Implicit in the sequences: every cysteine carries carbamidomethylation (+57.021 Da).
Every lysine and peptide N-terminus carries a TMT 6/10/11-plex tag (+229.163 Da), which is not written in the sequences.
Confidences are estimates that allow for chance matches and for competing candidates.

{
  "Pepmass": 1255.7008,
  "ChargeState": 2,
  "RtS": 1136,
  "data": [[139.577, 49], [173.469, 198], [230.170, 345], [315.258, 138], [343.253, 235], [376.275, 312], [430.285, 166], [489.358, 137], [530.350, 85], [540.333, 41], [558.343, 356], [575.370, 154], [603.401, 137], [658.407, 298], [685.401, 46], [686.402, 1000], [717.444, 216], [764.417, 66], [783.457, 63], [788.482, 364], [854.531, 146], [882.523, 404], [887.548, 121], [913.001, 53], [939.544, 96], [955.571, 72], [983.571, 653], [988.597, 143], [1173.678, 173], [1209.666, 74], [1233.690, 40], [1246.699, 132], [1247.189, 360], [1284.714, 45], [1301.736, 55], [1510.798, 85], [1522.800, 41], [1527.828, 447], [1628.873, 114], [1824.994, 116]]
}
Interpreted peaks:
- 376.275: y(1) +K
- 489.358: y(2) +I
- 603.401: y(3) +N
- 717.444: y(4) +N
- 788.482: y(5) +A
- 887.548: y(6) +V
- 988.597: y(7) +T
- 1173.678: y(9) +GQ
- 1301.736: y(10) +Q
- 1527.828: y(12) +PE
- 764.417: y(12)++
- 1628.873: y(13) +T
- 1824.994: y(15) +PV
- 913.001: y(15)++
- 343.253: b(1) +I
- 430.285: b(2) +S
- 558.343: b(3) +Q
- 686.402: b(4) +Q
- 783.457: b(5) +P
- 882.523: b(6) +V
- 983.571: b(7) +T
- 1209.666: b(9) +PE
- 1522.800: b(12) +QGQ
- 1284.714: y(10)-NH3
- 1510.798: y(12)-NH3
- 540.333: b(3)-H2O
- 315.258: a(1)
- 530.350: a(3)
- 658.407: a(4)
- 854.531: a(6)
- 955.571: a(7)
- 1246.699: parent-H2O++
- 1247.189: parent-NH3++
- 230.170: intact tag
Sequence: ISQQPVTPEQGQTVANNIK - 0.99
Mods: only the fixed ones
Calculated mass: 2509.3906 Da
Precursor error: -1.4 ppm
Backbone bonds with an ion: 16 of 18
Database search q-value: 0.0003
Organism: Chaetomium thermophilum
Observed mass: 2509.387 Da
Stretches of unproven order: P8-E9, G11-Q12

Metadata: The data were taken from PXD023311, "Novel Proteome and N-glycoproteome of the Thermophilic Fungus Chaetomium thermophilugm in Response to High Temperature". The sample was taken from Thermochaetoides thermophila. The enzyme used for digestion was trypsin. MS instrument: Q Exactive Plus | fragmentation: HCD.